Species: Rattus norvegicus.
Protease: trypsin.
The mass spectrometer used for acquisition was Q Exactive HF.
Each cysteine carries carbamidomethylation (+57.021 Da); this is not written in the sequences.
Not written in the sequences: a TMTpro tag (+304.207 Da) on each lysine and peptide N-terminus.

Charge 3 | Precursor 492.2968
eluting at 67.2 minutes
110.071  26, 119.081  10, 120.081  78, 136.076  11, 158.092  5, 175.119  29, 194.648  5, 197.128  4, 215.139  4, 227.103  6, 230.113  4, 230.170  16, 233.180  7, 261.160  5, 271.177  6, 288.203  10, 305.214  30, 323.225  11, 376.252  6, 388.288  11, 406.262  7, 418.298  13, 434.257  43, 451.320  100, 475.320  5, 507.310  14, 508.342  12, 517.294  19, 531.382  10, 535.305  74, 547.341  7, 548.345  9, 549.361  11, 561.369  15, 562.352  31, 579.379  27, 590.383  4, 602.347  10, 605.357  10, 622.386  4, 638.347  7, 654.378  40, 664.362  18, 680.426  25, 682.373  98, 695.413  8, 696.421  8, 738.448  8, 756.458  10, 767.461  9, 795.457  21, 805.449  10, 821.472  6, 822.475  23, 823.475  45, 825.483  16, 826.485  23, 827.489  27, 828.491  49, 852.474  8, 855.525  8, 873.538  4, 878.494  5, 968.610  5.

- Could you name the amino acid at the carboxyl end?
  The residue is lysine (K).

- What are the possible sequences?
  ETFLTQK, almost certain, 99%

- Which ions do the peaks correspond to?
  120.08: Imm-F, 197.13: internal-LT-H2O, 215.14: internal-LT, 230.11: internal-TQ, 261.16: internal-FL, 305.21: cleaved tag, 406.26: a1, 434.26: b1, 451.32: y1, 507.31: a2, 517.29: b2-H2O, 535.31: b2, 561.37: y2-H2O, 562.35: y2-NH3, 579.38: y2, 654.38: a3, 664.36: b3-H2O, 680.43: y3, 682.37: b3, 767.46: a4, 795.46: b4, 878.49: b5-H2O

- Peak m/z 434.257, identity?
  The peak at m/z 434.257 comes from b1, that is, the first residue (E), charge 1+.

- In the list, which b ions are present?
  b1, b2, b3 and b4.